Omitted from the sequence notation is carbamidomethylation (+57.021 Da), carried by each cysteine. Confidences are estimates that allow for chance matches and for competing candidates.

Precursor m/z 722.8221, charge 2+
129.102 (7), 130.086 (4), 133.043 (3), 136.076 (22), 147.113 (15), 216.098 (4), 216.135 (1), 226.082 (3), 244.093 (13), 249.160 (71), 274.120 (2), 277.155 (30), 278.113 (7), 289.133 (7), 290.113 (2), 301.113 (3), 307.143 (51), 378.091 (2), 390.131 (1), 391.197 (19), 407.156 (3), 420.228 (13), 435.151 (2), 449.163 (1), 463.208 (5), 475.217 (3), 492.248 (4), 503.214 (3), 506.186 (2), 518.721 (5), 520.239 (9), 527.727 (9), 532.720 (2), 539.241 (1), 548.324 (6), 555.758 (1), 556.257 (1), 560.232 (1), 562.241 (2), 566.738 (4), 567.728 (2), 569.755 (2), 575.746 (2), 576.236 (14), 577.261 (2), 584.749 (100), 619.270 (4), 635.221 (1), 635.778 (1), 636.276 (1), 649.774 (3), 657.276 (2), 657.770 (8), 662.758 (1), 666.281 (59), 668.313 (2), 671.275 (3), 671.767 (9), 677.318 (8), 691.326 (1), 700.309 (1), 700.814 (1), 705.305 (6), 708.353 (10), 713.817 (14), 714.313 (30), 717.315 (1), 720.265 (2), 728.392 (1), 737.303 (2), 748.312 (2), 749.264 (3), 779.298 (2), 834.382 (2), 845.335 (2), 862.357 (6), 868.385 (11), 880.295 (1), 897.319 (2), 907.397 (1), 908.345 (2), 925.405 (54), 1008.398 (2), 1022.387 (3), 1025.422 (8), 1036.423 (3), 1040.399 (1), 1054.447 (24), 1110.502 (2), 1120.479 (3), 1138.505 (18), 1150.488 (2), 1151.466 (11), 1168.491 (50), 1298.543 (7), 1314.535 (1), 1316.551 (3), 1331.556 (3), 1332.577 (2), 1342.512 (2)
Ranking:
1. LYNEGCCKICK: 0.99
Modifications: only the fixed ones
Chemical formula: C59H97N17O19S3
Precursor error: -0.9 ppm
Bonds covered: 10 of 10
Observed mass: 1443.630 Da
Stretches of unproven order: none
Explained peaks: 147.11 is y1 +K, 307.14 is y2 +C, 420.23 is y3 +I, 548.32 is y4 +K, 708.35 is y5 +C, 868.39 is y6 +C, 925.41 is y7 +G, 463.21 is y7^2, 1054.45 is y8 +E, 527.73 is y8^2, 1168.49 is y9 +N, 584.75 is y9^2, 1331.56 is y10 +Y, 666.28 is y10^2, 277.16 is b2 +LY, 391.20 is b3 +N, 520.24 is b4 +E, 577.26 is b5 +G, 897.32 is b7 +CC, 1025.42 is b8 +K, 1138.51 is b9 +I, 569.76 is b9^2, 1298.54 is b10 +C, 649.77 is b10^2, 129.10 is y1-H2O, 130.09 is y1-NH3, 289.13 is y2-H2O, 691.33 is y5-NH3, 518.72 is y8-H2O^2, 1150.49 is y9-H2O, 1151.47 is y9-NH3, 575.75 is y9-H2O^2, 576.24 is y9-NH3^2, 1314.54 is y10-NH3, 657.28 is y10-H2O^2, 657.77 is y10-NH3^2, 503.21 is b4-NH3, 560.23 is b5-NH3, 720.27 is b6-NH3, 880.30 is b7-NH3, 1008.40 is b8-NH3, 249.16 is a2, 492.25 is a4, 1110.50 is a9, 713.82 is p-H2O^2, 714.31 is p-NH3^2, 216.10 is int NE-CO, 226.08 is int NE-H2O, 244.09 is int NE, 274.12 is int IC, 278.11 is int YN, 301.11 is int NEG, 378.09 is int GCC, 407.16 is int YNE, 449.16 is int CCK, 506.19 is int GCCK, 133.04 is imm(C(cam)), 136.08 is imm(Y)

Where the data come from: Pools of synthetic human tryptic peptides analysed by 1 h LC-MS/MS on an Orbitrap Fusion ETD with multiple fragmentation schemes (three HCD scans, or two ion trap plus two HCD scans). Sample conditions: run type: standard. Fragmentation was done with HCD. No biological sample was used; the peptides were synthesised.